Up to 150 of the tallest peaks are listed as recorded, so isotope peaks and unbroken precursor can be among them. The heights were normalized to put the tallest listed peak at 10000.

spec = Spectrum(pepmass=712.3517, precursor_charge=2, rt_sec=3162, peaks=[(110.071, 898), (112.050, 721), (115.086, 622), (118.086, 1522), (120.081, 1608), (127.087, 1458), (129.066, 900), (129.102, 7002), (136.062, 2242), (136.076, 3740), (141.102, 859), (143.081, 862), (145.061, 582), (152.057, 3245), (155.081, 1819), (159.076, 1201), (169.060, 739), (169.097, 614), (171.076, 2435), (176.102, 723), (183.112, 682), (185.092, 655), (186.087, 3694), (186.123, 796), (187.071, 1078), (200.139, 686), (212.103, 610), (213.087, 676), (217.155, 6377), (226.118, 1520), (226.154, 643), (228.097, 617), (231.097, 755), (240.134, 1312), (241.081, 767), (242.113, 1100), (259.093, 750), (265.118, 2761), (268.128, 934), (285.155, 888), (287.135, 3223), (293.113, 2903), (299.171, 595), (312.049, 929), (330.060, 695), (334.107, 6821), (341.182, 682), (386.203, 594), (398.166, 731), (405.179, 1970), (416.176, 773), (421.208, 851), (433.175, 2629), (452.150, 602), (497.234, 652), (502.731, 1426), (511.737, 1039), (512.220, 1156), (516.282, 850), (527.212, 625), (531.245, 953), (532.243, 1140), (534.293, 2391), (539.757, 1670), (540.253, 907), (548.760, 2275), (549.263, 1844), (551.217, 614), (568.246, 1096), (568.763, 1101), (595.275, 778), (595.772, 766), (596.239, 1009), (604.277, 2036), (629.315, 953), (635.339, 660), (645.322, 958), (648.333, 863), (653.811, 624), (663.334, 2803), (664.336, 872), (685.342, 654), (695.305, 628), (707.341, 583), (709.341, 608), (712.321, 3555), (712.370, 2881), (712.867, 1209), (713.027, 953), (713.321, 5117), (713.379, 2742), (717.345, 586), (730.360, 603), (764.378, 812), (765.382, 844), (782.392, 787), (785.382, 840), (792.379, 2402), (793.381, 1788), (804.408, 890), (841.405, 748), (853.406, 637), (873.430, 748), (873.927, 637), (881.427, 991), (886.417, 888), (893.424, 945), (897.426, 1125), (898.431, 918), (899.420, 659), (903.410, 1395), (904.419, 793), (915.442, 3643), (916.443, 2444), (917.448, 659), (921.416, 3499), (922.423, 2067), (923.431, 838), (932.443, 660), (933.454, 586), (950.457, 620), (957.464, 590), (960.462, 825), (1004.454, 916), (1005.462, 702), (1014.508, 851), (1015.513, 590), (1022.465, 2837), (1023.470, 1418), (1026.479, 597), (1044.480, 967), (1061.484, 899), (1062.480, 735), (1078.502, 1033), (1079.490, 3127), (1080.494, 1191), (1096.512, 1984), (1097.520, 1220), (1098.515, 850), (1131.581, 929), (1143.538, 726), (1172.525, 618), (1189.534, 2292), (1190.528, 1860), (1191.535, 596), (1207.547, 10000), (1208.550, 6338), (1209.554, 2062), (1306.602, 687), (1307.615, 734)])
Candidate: YEKLEEETGQVV - 0.99
Mods: none; Elemental formula: C62H98N14O24; Mass error: +0.7 ppm; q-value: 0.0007; Protein: Dimethylglycine dehydrogenase, mitochondrial (DMGDH, Q9UI17); Protein positions: 116-127; Precursor neutral mass: 1422.689 Da; Order not fixed by the main ion series: Y1-E2
Assigned peaks:
y1+ 118.086
y2+ 217.155
y10+ 1131.581
b2+ 293.113
b3+ 421.208
b4+ 534.293
b5+ 663.334
b6+ 792.379
b7+ 921.416
b8+ 1022.465
b8++ 511.737
b9+ 1079.490
b10+ 1207.547
b10++ 604.277
b11++ 653.811
b4-H2O+ 516.282
b5-H2O+ 645.322
b7-H2O+ 903.410
b8-H2O+ 1004.454
b8-H2O++ 502.731
b9-H2O+ 1061.484
b9-H2O++ 531.245
b10-H2O+ 1189.534
b10-H2O++ 595.275
a2+ 265.118
a5+ 635.339
a6+ 764.378
a7+ 893.424
internal-GQV 285.155
internal-TGQ 287.135
internal-TGQV 386.203
internal-ETGQ 416.176
imm Y 136.076
b10-H2O++ iso1 595.772
b5+ iso1 664.336
b6+ iso1 793.381
b7-H2O+ iso1 904.419
b7+ iso1 922.423
b7+ iso2 923.431
b8-H2O+ iso1 1005.462
b8+ iso1 1023.470
b9-H2O+ iso1 1062.480
b9+ iso1 1080.494
b10-H2O+ iso1 1190.528
b10-H2O+ iso2 1191.535
b10+ iso1 1208.550
b10+ iso2 1209.554

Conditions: Sample origin: Homo sapiens. The sample: extract: HLA-I bound peptides (immunoprecipitation). No protease was used to prepare these peptides. The mass spectrometer used was Orbitrap Fusion Lumos, with HCD as the fragmentation method.